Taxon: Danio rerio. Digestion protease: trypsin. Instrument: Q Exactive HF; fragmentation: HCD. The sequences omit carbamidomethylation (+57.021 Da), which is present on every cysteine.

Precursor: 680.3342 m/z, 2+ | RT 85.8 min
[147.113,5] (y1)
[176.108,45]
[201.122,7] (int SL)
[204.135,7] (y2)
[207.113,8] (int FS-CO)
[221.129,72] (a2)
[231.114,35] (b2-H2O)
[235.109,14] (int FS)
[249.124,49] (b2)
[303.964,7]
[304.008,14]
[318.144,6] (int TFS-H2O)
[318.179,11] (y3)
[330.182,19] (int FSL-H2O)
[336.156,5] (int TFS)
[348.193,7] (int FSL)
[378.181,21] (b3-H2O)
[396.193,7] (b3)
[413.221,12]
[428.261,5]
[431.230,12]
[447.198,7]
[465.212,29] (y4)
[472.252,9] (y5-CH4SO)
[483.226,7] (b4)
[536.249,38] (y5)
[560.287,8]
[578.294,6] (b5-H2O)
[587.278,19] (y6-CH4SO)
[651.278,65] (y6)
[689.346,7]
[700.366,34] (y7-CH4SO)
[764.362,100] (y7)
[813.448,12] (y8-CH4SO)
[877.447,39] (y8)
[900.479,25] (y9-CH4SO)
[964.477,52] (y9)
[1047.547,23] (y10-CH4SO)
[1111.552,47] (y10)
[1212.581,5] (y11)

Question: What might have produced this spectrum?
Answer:
1. FTFSLLDAM[+15.9949]NGK: firm, 99%